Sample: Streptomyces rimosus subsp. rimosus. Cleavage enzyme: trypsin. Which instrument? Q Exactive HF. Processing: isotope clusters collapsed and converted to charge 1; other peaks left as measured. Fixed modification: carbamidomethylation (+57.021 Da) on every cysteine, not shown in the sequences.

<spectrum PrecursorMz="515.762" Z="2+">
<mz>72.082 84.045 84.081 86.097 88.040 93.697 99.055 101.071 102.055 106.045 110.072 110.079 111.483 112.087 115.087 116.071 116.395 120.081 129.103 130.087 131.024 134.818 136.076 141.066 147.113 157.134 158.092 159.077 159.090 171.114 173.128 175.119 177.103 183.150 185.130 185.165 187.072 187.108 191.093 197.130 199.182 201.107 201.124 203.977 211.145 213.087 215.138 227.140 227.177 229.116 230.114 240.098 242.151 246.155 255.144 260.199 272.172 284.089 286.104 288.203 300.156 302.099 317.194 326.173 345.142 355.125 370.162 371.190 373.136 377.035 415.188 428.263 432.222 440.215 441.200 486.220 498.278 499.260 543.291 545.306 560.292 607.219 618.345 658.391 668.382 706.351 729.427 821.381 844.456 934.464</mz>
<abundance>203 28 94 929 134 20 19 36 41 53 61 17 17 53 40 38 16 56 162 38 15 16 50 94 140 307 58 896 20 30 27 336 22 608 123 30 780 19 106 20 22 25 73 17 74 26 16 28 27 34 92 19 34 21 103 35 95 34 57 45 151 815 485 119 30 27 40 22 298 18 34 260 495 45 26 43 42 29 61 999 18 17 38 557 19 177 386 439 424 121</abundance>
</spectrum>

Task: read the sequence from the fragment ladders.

Precursor m/z 515.762, charge 2+, neutral mass 1029.509 Da.

We read the y series from the C-terminus, starting from water plus a proton (19.018):
y1 175.119: +156.101 = R
y2 246.155: +71.036 = A
y3 317.194: +71.039 = A
y4 432.222: +115.028 = D
y5 545.306: +113.084 = L/I
y6 658.391: +113.085 = L/I
y7 729.427: +71.036 = A
y8 844.456: +115.029 = D
Last y -> MH+ (whole peptide): 186.06 = a mass that would fit W, or A + D, or E + G

b ions read from the N-terminal end; the starting point is a proton (1.007):
b(n) 187.072: +186.065 = a mass that would fit W, or A + D, or E + G
b(n) 302.099: +115.027 = D
b(n) 373.136: +71.037 = A
b(n) 486.220: +113.084 = L/I

Reading, N- to C-terminus: [186.065]DALLDAAR (unresolved stretches are given as masses). L stands for leucine or isoleucine, which have the same mass.

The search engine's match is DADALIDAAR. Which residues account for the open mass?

The gap of 186.065 is DA, calculated 186.064.
The whole peptide comes to 1029.509 Da, against 1029.509 measured.

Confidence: 99%
Ion assignments: y5 at 545.31; immonium L/I at 86.10; a2 at 159.08; b3 at 302.10; b2 at 187.07; y6 at 658.39; y4 at 432.22; y3 at 317.19; y8 at 844.46; y7 at 729.43; y1 at 175.12; internal AL-28 at 157.13; b4 at 373.14; internal DAL at 300.16; a1 at 88.04; internal AL at 185.13; y1-17 at 158.09; immonium R-17 at 112.09; b5 at 486.22; b3-18 at 284.09; a4 at 345.14; b4-18 at 355.13; internal LI at 227.18; internal LI-28 at 199.18; y2 at 246.16